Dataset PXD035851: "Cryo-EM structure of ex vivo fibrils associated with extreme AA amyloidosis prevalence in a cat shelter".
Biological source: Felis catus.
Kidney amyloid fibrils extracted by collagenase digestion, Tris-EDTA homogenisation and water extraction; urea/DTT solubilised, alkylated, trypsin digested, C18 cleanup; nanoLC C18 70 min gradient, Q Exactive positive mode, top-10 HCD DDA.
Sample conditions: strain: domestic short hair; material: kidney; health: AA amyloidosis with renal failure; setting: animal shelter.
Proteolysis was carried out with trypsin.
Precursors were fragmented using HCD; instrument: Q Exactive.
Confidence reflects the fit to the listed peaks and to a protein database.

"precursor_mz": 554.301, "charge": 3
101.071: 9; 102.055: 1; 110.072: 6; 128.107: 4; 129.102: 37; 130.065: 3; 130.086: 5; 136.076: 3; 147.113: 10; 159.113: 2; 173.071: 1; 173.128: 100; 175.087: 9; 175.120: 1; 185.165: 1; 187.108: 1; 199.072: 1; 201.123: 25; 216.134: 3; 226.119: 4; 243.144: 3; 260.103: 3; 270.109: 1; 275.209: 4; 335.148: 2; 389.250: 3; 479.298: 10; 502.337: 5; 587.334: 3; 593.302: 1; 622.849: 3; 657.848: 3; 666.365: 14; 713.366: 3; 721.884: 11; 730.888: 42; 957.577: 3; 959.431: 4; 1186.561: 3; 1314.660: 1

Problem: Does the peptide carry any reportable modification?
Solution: No, none to report.

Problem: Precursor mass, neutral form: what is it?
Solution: Neutral mass = 3 × (m/z − 1.00728) = 1659.881 Da.

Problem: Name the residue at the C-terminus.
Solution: Lysine, i.e. K.

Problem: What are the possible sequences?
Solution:
* TVESATDIRADINKK (prob. 0.99)

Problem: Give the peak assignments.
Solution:
ion	m/z
a2	173.128
y13++	730.888
y1-H2O	129.102
b2	201.123
y12++	666.365
y13-H2O++	721.884
y1	147.113
y8++	479.298
y1-NH3	130.086
y4	502.337
y2	275.209
y12-NH3++	657.848
int(NK)	243.144
y11++	622.849
y10++	587.334
y8	957.577
y3	389.250
Imm-E	102.055

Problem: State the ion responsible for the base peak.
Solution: Peak m/z 173.128 -> a2: the first 2 residues (TV), charge 1+, minus CO.

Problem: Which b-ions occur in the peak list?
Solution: b2.

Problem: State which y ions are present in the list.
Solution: y1, y2, y3, y4, y8, y10, y11, y12 and y13.

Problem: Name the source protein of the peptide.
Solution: Lysosome-associated membrane glycoprotein 1 (LAMP1, A0ABI8A9Y9), residues 135 to 149.